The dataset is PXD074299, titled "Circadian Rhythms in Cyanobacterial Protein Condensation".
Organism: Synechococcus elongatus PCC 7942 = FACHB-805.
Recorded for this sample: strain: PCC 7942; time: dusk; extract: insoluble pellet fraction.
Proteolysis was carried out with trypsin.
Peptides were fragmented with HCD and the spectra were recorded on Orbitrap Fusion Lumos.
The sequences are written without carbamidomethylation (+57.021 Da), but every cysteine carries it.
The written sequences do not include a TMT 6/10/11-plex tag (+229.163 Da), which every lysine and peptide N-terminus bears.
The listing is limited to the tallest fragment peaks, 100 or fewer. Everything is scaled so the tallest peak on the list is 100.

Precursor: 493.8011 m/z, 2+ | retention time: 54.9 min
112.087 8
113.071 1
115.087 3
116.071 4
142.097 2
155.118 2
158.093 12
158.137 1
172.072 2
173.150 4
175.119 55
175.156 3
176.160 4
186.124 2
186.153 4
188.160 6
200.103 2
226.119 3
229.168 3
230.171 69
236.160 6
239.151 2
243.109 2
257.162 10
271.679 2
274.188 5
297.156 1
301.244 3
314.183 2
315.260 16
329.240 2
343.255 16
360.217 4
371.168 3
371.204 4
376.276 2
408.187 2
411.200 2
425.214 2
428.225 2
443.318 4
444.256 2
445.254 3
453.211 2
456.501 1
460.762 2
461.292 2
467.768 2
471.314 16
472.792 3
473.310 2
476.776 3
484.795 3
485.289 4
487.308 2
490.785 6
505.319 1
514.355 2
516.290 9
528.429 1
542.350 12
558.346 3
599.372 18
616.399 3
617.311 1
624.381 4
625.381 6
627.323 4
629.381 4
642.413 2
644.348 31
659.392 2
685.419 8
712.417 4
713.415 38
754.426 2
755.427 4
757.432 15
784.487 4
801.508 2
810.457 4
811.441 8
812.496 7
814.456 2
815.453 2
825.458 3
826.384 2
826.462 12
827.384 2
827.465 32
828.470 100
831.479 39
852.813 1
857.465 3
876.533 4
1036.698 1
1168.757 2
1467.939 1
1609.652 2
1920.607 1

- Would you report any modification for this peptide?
  No, none to report.

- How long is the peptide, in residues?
  7 residues long.

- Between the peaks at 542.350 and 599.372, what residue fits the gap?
  The gap equals 57.022 and corresponds to glycine (G), which has a residue mass of 57.021.

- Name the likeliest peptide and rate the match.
  IQAGNVR
Certainty: 99%

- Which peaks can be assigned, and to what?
  112.087  Imm-R-NH3
158.093  y1-NH3
175.119  y1
230.171  whole tag
243.109  internal-AGN
257.162  y2-NH3
274.188  y2
315.260  a1
343.255  b1
371.168  internal-QAGN
371.204  y3-NH3
428.225  y4-NH3
443.318  a2
445.254  y4
471.314  b2
484.795  p-H2O 2+
485.289  p-NH3 2+
514.355  a3
516.290  y5
542.350  b3
599.372  b4
627.323  y6-NH3
644.348  y6
685.419  a5
713.415  b5

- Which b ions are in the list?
  b1, b2, b3, b4 and b5.